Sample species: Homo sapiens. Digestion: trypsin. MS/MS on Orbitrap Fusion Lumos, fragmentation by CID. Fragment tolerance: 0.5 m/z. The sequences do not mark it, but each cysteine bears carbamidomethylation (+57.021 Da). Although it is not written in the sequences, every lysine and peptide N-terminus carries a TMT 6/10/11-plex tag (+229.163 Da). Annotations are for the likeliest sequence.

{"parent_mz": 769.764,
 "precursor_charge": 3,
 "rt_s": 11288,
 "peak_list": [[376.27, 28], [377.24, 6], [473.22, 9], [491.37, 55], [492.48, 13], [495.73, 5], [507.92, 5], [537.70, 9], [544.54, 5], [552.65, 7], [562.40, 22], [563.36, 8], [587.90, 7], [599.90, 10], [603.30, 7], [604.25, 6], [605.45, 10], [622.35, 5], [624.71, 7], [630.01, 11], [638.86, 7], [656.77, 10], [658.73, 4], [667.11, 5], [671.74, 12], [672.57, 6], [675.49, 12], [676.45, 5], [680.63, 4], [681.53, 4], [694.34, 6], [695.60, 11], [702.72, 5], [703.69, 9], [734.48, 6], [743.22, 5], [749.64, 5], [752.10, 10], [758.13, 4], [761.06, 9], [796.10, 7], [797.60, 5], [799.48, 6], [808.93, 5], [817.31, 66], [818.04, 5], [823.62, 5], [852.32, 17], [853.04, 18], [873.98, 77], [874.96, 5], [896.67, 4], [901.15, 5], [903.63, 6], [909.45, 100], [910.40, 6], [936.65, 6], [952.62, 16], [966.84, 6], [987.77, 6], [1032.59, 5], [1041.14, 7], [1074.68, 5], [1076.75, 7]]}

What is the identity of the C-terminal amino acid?
K, that is, lysine.

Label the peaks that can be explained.
376.27 -> y1 +K, 491.37 -> y2 +D, 562.40 -> y3 +A, 675.49 -> y4 +L, 903.63 -> y6 +EV, 1032.59 -> y7 +E, 852.32 -> y13++, 605.45 -> b3 +YLV, 734.48 -> b4 +E, 817.31 -> b12++, 909.45 -> b14++ +LA, 599.90 -> y9-H2O++, 377.24 -> y1 isotope, 492.48 -> y2 isotope, 563.36 -> y3 isotope, 676.45 -> y4 isotope

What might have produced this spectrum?
YLVEVEELAEEVLADK (99%)

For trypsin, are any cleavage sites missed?
Missed sites: 0.

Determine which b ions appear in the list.
b3, b4, b12 and b14.